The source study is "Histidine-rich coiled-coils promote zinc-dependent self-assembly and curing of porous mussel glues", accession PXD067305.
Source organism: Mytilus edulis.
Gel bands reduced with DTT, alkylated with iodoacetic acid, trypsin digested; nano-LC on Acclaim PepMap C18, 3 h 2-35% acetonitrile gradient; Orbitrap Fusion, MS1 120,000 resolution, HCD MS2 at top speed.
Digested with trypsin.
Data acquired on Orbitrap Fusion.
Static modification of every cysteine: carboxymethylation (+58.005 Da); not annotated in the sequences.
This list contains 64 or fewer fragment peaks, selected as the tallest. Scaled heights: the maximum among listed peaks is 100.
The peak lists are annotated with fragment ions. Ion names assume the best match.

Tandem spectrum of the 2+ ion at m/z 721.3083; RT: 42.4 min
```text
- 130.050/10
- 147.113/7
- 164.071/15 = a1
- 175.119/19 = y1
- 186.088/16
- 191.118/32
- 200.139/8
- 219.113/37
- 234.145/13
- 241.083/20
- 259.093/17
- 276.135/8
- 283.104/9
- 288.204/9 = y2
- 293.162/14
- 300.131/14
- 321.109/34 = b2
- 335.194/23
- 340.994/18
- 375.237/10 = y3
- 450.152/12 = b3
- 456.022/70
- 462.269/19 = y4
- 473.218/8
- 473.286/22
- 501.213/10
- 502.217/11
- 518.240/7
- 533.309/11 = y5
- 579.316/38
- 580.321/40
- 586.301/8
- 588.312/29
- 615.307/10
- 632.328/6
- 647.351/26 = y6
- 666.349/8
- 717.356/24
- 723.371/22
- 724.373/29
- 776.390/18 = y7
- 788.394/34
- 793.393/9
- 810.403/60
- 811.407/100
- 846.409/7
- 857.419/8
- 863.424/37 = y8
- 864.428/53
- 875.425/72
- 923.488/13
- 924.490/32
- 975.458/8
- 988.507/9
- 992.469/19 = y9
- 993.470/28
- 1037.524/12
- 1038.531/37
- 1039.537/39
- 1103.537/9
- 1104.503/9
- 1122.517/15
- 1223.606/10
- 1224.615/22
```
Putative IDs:
- [Formyl]-YEEESENASSLR, high, 85%
Mods: formylation on the N-terminus; Calculated mass: 1440.6005 Da; Bond coverage: 10 of 11; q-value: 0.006; Precursor neutral mass: 1440.602 Da; Order not fixed by the main ion series: Y1-E2